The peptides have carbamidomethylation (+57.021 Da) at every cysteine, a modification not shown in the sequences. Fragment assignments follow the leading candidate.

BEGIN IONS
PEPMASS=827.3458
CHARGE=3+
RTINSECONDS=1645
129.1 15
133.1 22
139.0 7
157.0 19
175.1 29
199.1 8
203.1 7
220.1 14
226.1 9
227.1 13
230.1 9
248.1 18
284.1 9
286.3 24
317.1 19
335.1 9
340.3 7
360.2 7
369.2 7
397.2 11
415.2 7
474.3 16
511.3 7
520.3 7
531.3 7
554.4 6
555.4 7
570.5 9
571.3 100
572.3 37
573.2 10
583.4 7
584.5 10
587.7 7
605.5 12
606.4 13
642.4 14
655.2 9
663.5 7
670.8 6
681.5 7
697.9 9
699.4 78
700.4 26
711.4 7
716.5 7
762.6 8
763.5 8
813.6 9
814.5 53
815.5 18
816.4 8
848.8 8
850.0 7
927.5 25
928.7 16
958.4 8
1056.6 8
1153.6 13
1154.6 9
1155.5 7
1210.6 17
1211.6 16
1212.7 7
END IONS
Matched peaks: 175.1 y(1) +R, 360.2 y(3) +GK, 474.3 y(5) +GG, 571.3 y(6) +P, 286.3 y(6)++, 642.4 y(7) +A, 699.4 y(8) +G, 814.5 y(9) +D, 927.5 y(10) +L, 1056.6 y(11) +E, 1153.6 y(12) +P, 1210.6 y(13) +G, 663.5 y(14)++ +D, 958.4 y(21)++, 248.1 b(2) +CS, 335.1 b(3) +S, 157.0 y(1)-H2O, 554.4 y(6)-NH3, 230.1 b(2)-H2O, 317.1 b(3)-H2O, 655.2 b(15)-H2O++, 133.1 a(1), 220.1 a(2), 572.3 y(6) isotope, 700.4 y(8) isotope, 815.5 y(9) isotope, 928.7 y(10) isotope, 1154.6 y(12) isotope, 1211.6 y(13) isotope
Top hit: CSSSSGGGSSGDEDGPELDGAPGGGKR (confident)
Elemental formula: C94H150N32O45S
Calculated mass: 2479.0154 Da
Mass error: +0.1 ppm
Matched intensity: 69%
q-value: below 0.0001
From protein: Protein RCC2 (Rcc2, Q8BK67)
Protein positions: 40-66
Order taken from the database: C1-S2, S4-G6, G7-E13, G25-K26

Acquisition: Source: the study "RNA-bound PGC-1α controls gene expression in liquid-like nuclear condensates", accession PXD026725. Taxon: Mus musculus. Peptides were produced with trypsin as the protease. MS2 resolution: low (0.5 m/z tolerance).